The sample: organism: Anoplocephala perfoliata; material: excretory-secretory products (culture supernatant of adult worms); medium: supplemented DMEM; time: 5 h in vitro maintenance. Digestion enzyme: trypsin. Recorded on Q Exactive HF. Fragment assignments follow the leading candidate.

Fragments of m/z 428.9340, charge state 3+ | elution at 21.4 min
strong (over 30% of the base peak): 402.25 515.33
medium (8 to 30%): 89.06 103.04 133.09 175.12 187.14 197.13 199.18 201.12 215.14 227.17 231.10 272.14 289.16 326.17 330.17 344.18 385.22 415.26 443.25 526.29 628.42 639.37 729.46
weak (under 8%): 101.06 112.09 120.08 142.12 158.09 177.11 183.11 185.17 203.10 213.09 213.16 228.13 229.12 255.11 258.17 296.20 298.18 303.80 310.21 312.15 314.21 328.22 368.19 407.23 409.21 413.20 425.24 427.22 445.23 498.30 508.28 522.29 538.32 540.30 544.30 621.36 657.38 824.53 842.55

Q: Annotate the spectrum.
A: 175.12 = y1 +R, 289.16 = y2 +N, 402.25 = y3 +L, 515.33 = y4 +L, 258.17 = y4^2+, 628.42 = y5 +I, 729.46 = y6 +T, 842.55 = y7 +I, 215.14 = b2 +IT, 344.18 = b3 +E, 443.25 = b4 +V, 657.38 = b6 +IT, 158.09 = y1-NH3, 272.14 = y2-NH3, 385.22 = y3-NH3, 498.30 = y4-NH3, 824.53 = y7-H2O, 197.13 = b2-H2O, 326.17 = b3-H2O, 425.24 = b4-H2O, 538.32 = b5-H2O, 639.37 = b6-H2O, 187.14 = a2, 415.26 = a4, 185.17 = internal-VI-CO, 199.18 = internal-IL-CO, 201.12 = internal-EV-CO, 203.10 = internal-TE-CO, 213.09 = internal-TE-H2O, 213.16 = internal-VI, 227.17 = internal-IL, 228.13 = internal-LN, 229.12 = internal-EV, 231.10 = internal-TE, 296.20 = internal-VIT-H2O, 310.21 = internal-ITI-H2O, 312.15 = internal-TEV-H2O, 314.21 = internal-VIT, 328.22 = internal-ITI, 330.17 = internal-TEV, 112.09 = imm R-NH3

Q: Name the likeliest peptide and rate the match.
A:
- ITEVITILLNR - 0.99

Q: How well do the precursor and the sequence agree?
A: The calculated m/z is 428.9344, so the error is -0.9 ppm.